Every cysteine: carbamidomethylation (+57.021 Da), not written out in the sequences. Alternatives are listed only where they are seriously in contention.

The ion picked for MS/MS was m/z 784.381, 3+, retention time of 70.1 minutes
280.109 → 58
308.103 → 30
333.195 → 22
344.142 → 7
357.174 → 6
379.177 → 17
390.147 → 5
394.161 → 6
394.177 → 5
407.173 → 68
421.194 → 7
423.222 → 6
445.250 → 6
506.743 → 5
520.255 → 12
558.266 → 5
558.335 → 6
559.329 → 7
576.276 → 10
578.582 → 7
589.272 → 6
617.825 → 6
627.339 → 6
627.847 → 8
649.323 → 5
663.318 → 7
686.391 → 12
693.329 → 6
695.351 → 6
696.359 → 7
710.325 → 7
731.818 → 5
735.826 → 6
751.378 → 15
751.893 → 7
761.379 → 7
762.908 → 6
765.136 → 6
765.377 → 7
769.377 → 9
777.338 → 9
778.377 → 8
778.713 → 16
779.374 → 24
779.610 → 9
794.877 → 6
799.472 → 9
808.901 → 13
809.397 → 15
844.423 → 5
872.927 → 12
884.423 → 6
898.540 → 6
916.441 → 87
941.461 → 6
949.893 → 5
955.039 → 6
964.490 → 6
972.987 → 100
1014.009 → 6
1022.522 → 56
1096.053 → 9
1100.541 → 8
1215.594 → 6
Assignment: CFVLSQDLAIRDELDGGEWK
Chance of being right: 90%
Lower-ranked matches: none found
Modified residues: only the fixed ones | Intensity explained: 68% | Cleavages seen: 9 of 19 | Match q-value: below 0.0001 | Source protein: Integrin alpha-7 (ITGA7, Q13683) | Location: 163-182 | Organism: Homo sapiens | Order taken from the database: L8-D15, G16-E18, W19-K20
Fragment ions: 280.109 is a2 | 308.103 is b2 | 333.195 is y2 | 357.174 is int. QDL | 379.177 is a3 | 394.177 is y7-NH3++ | 407.173 is b3 | 520.255 is b4 | 558.266 is y5-H2O | 576.276 is y5 | 589.272 is b5-H2O | 751.378 is y13++ | 765.377 is b13-H2O++ | 778.377 is prec-H2O+++ | 778.713 is prec-NH3+++ | 808.901 is y14++ | 809.397 is y14++ isotope | 872.927 is y15++ | 916.441 is y16++ | 964.490 is y17-NH3++ | 972.987 is y17++ | 1014.009 is y18-NH3++ | 1022.522 is y18++ | 1096.053 is y19++

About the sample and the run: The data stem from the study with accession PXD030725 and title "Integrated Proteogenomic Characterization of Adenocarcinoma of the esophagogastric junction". The sample analysed here came from Homo sapiens. Sample conditions: material: esophagogastric junction tissue. Protease used: trypsin. The instrument was autoflex.